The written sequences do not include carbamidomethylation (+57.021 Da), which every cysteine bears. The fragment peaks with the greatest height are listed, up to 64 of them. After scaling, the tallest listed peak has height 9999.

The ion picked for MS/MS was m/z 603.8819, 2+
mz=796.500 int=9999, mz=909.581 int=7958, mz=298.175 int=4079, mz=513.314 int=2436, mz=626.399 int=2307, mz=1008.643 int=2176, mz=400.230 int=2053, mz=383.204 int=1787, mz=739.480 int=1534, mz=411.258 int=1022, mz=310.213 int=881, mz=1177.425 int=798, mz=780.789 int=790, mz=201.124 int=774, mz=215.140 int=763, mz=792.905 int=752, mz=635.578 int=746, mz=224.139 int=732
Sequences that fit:
* TPVLGLILPGAR - 99%
Modified residues: none | Elemental formula: C56H99N15O14 | Theoretical neutral mass: 1205.7496 Da | Bonds covered: 7 of 11 | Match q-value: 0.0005 | Protein: Glutamate racemase (murI, B1XPV8) | Residues: 93-104 | Precursor neutral mass: 1205.749 Da
Annotated peaks:
mz=796.500 int=9999 y8, mz=909.581 int=7958 y9, mz=298.175 int=4079 b3, mz=513.314 int=2436 y5, mz=626.399 int=2307 y6, mz=1008.643 int=2176 y10, mz=400.230 int=2053 y4, mz=383.204 int=1787 y4-NH3, mz=739.480 int=1534 y7, mz=411.258 int=1022 b4, mz=310.213 int=881 PVL internal, mz=1177.425 int=798 n/a, mz=780.789 int=790 n/a, mz=201.124 int=774 n/a, mz=215.140 int=763 n/a, mz=792.905 int=752 n/a, mz=635.578 int=746 n/a, mz=224.139 int=732 n/a

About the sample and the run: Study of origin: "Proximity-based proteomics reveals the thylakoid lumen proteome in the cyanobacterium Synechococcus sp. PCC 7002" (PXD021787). Organisms in this study: Synechococcus sp. and Picosynechococcus sp. PCC 7002. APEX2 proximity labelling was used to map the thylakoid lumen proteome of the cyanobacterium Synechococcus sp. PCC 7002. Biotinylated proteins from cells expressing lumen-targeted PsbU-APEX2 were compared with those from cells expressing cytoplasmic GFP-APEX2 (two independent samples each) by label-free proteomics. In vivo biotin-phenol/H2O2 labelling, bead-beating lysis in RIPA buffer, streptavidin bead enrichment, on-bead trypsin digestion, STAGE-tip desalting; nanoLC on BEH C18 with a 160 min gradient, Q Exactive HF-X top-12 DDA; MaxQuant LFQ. Conditions of this sample: strain: PCC 7002; material: cells; medium: A+ medium, 37 °C, continuous light; treatment: biotin-phenol 2.5 mM 30 min then H2O2 10 mM 1 min (APEX2 labelling); extract: streptavidin enrichment of biotinylated proteins, on-bead trypsin digest. Enzymatic digestion was performed using trypsin. Mass spectrometer used: Q Exactive HF-X. Processing: isotope clusters collapsed and converted to charge 1; other peaks left as measured.